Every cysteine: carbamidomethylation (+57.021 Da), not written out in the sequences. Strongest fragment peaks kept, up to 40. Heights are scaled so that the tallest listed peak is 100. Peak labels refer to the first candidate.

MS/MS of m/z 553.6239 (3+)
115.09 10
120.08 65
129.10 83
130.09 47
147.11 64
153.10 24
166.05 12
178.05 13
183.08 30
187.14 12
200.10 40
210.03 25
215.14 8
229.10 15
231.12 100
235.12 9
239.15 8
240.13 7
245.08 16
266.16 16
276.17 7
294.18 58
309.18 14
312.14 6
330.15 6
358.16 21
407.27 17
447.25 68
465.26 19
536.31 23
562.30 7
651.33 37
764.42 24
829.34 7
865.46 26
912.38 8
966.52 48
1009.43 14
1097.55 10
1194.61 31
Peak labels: {"147.11": "y1 +K", "294.18": "y2 +F", "407.27": "y3 +L", "536.31": "y4 +E", "651.33": "y5 +D", "764.42": "y6 +L", "865.46": "y7 +T", "966.52": "y8 +T", "1097.55": "y9 +M", "1194.61": "y10 +P", "200.10": "b2 +AQ", "465.26": "b4 +KH", "129.10": "y1-H2O", "130.09": "y1-NH3", "276.17": "y2-H2O", "183.08": "b2-NH3", "447.25": "b4-H2O", "187.14": "internal TL-CO", "215.14": "internal TL", "229.10": "internal PM", "235.12": "internal HP", "245.08": "internal DE", "266.16": "internal KH", "312.14": "internal PMT-H2O", "330.15": "internal PMT", "358.16": "internal LDE", "120.08": "immonium F"}
Assignment: AQKHPMTTLDELFK
Confidence: 0.99
Elemental formula: C74H119N19O22S | Monoisotopic mass: 1657.8498 Da | Precursor mass error: +0.1 ppm | Protein match: pyruvate dehydrogenase (acetyl-transferring) (LtaPh_1813400, A0A640KF87) | Taxon: Leishmania tarentolae | Measured neutral mass: 1657.850 Da | Order not shown by the fragments: A1-Q2, K3-H4

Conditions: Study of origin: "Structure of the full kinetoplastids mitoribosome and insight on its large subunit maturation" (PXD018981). The study covers Leishmania tarentolae and Trypanosoma cruzi cruzi. Cleaved with trypsin. Data were collected on Q Exactive.